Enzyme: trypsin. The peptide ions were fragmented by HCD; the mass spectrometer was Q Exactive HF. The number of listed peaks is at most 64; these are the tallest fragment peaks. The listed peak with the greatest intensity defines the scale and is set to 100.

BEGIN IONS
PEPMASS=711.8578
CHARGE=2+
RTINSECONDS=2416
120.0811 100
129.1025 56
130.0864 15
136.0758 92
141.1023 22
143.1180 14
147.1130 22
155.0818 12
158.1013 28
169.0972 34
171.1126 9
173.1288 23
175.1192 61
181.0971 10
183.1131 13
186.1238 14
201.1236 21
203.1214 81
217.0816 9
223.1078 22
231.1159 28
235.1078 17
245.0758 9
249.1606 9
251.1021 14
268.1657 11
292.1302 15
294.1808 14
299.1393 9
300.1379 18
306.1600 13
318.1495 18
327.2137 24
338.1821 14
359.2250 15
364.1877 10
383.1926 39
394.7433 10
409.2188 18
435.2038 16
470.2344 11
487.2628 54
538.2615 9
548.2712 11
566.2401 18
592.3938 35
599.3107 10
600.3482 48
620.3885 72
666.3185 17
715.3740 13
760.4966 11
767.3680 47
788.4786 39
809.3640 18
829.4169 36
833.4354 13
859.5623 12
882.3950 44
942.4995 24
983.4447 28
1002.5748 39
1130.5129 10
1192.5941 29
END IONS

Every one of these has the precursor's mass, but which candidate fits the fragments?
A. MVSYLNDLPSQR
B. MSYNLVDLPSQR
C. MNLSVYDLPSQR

Candidate A: MVSYLNDLPSQR.

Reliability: almost certain, 99%
Assigned peaks:
136.0758 imm(Y)
203.1214 a2
175.1192 y1
487.2628 y4
600.3482 y5
829.4169 y7
1192.5941 y10
231.1159 b2
942.4995 y8
300.1379 b3-H2O
318.1495 b3
715.3740 y6
470.2344 y4-NH3
364.1877 internal SYL